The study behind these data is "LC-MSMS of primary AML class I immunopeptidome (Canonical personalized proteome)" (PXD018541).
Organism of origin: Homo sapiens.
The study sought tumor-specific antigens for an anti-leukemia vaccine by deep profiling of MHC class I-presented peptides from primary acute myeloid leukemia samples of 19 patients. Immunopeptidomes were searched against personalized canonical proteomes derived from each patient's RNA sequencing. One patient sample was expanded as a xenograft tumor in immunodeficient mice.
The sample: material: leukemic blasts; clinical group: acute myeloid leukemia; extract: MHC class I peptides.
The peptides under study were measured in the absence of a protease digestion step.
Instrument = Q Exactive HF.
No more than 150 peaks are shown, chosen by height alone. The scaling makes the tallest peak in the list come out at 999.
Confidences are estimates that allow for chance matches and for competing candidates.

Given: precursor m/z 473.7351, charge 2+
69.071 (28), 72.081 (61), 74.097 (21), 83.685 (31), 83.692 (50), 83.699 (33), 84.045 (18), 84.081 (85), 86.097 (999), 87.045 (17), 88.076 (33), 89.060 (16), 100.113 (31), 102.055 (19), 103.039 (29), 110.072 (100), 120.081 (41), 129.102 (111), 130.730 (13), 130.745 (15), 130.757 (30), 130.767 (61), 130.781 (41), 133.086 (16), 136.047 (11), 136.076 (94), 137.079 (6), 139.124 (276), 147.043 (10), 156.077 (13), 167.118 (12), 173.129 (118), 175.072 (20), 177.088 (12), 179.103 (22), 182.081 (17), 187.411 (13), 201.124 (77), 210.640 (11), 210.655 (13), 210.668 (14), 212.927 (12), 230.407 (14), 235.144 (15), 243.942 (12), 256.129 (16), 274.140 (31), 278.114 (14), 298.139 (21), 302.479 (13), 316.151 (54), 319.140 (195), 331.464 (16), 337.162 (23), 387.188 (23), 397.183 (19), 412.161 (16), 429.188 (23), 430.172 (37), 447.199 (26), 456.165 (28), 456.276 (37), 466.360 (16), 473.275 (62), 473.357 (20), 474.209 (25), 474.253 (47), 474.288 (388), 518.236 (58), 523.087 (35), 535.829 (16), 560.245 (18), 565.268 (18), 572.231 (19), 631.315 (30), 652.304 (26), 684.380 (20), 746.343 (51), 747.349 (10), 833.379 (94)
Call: ISDLAQHY
Confidence in the match: near certain, 99%
Also possible: none
Formula: C42H63N11O14
Calculated mass: 945.4556 Da
Explained intensity: 49%
Cleavages seen: 7 of 7
Species: Homo sapiens
Observed mass: 945.456 Da
Ion assignments: 182.081 = y1, 319.140 = y2, 447.199 = y3, 518.236 = y4, 631.315 = y5, 746.343 = y6, 833.379 = y7, 201.124 = b2, 316.151 = b3, 429.188 = y3-H2O, 430.172 = y3-NH3, 298.139 = b3-H2O, 173.129 = a2, 337.162 = int. AQH, 387.188 = int. SDLA, 84.045 = immonium Q-NH3, 86.097 = immonium L/I, 110.072 = immonium H, 136.076 = immonium Y, 137.079 = immonium Y iso1, 747.349 = y6 iso1